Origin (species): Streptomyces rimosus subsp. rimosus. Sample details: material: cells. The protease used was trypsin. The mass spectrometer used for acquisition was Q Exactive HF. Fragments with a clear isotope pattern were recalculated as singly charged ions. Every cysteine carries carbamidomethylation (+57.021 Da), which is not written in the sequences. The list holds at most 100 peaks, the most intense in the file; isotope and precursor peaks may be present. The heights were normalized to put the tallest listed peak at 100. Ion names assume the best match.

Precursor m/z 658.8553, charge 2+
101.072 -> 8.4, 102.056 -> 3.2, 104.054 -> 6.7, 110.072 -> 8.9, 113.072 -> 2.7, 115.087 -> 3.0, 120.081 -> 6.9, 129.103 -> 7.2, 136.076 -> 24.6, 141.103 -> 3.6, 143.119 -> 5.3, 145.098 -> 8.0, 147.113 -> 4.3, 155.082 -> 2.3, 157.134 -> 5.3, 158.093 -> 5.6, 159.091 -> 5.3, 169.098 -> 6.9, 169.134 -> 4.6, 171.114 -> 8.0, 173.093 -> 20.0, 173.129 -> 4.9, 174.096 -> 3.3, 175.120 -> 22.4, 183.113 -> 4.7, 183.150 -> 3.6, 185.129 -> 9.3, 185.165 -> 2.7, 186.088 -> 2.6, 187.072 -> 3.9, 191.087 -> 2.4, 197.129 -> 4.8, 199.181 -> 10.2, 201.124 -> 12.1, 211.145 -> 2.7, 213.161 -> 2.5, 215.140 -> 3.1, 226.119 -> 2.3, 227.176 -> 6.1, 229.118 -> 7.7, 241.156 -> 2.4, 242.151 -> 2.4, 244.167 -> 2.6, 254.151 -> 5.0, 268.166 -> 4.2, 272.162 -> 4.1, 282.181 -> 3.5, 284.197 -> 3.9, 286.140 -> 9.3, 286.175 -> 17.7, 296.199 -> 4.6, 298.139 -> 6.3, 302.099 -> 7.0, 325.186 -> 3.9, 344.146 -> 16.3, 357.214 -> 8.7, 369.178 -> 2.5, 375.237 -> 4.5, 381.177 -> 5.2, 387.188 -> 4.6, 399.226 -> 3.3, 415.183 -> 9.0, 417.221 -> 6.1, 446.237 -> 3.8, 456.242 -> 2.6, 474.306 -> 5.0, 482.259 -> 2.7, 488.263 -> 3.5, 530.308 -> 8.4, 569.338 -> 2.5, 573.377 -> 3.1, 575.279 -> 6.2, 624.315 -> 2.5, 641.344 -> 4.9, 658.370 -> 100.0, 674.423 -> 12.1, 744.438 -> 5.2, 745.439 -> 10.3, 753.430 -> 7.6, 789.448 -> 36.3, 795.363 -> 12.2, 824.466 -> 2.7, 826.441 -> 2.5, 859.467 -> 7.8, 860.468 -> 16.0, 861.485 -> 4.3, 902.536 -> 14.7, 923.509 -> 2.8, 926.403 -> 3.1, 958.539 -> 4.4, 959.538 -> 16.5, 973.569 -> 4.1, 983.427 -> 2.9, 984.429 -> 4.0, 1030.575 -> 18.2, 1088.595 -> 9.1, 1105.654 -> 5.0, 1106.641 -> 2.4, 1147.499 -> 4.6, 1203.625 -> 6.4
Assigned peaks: 175.120: y1 +R | 375.237: y3 +TV | 474.306: y4 +V | 573.377: y5 +V | 674.423: y6 +T | 789.448: y7 +D | 902.536: y8 +I | 973.569: y9 +A | 1088.595: y10 +D | 1203.625: y11 +D | 229.118: b2 +LD | 344.146: b3 +D | 415.183: b4 +A | 158.093: y1-17 | 201.124: a2 | 387.188: a4 | 302.099: int(DDA)
Assignment: LDDAIDTVVTVR - 0.99
Mods: none
Elemental formula: C56H97N15O21
Precursor mass error: -1.7 ppm
Intensity explained: 24%
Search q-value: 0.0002
Precursor neutral mass: 1315.696 Da